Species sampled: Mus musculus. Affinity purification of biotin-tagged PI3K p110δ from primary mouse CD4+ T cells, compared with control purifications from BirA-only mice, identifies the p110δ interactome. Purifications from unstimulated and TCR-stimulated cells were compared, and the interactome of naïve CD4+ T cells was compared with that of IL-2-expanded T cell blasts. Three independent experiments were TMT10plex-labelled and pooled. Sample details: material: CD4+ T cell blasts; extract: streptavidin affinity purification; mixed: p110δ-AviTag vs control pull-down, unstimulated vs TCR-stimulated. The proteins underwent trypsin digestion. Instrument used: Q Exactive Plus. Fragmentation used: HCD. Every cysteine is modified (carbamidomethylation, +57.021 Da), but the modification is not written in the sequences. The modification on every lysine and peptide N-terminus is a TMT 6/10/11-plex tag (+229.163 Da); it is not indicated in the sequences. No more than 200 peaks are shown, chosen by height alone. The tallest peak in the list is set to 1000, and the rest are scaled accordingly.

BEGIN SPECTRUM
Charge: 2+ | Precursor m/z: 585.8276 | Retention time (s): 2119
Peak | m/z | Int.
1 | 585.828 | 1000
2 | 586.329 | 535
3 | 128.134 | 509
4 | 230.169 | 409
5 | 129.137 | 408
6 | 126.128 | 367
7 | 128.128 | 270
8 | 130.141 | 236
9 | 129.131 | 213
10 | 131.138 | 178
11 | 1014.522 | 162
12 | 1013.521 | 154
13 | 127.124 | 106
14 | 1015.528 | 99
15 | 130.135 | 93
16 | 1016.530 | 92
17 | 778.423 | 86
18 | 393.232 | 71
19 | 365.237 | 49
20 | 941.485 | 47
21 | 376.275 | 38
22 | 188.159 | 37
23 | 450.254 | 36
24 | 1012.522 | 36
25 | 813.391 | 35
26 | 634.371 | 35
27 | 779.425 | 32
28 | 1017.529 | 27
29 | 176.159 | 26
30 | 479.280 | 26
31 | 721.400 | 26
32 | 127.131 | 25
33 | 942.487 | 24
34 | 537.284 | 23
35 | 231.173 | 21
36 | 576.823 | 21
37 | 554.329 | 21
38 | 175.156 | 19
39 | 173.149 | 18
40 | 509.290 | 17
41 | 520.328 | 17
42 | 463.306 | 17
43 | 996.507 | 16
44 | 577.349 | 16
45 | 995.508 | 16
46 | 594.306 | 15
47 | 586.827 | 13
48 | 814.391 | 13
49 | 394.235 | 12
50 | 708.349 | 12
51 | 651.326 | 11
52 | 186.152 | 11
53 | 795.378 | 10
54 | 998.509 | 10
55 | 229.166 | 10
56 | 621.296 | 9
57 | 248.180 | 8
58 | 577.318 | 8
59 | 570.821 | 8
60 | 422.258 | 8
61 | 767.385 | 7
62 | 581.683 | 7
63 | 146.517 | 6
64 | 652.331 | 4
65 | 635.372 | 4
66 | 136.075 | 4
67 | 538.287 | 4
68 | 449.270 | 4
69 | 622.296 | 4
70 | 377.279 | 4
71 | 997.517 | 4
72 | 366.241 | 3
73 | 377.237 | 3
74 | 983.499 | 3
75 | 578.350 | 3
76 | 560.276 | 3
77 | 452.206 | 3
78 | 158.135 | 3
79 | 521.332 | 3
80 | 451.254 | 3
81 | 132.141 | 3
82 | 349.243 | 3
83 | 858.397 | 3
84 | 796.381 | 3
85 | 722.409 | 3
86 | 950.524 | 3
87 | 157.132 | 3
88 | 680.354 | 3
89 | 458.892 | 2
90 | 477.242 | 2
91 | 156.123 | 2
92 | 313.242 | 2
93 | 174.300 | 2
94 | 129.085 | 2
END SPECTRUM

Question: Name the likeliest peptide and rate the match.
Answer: YGSGGGSK 99%

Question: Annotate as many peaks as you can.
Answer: {"126.128": "reporter ion", "127.124": "reporter ion", "127.131": "reporter ion", "128.128": "reporter ion", "128.134": "reporter ion", "129.131": "reporter ion", "129.137": "reporter ion", "130.135": "reporter ion", "130.141": "reporter ion", "131.138": "reporter ion", "132.141": "reporter ion isotope", "136.075": "immonium Y", "230.169": "whole tag", "231.173": "whole tag isotope", "365.237": "a1", "366.241": "a1 isotope", "376.275": "y1", "377.279": "y1 isotope", "393.232": "b1", "394.235": "b1 isotope", "422.258": "a2", "450.254": "b2", "451.254": "b2 isotope", "463.306": "y2", "509.290": "a3", "520.328": "y3", "521.332": "y3 isotope", "537.284": "b3", "538.287": "b3 isotope", "576.823": "precursor-H2O(2+)", "577.318": "precursor-NH3(2+)", "577.349": "y4", "578.350": "y4 isotope", "585.828": "precursor(2+)", "586.329": "precursor(2+) isotope", "586.827": "precursor(2+) 2nd isotope", "594.306": "b4", "634.371": "y5", "635.372": "y5 isotope", "651.326": "b5", "652.331": "b5 isotope", "680.354": "a6", "708.349": "b6", "721.400": "y6", "722.409": "y6 isotope", "767.385": "a7", "778.423": "y7", "779.425": "y7 isotope", "795.378": "b7", "796.381": "b7 isotope"}

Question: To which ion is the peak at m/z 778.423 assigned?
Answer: The m/z 778.423 peak is y7, meaning the last 7 residues (GSGGGSK), charge 1+.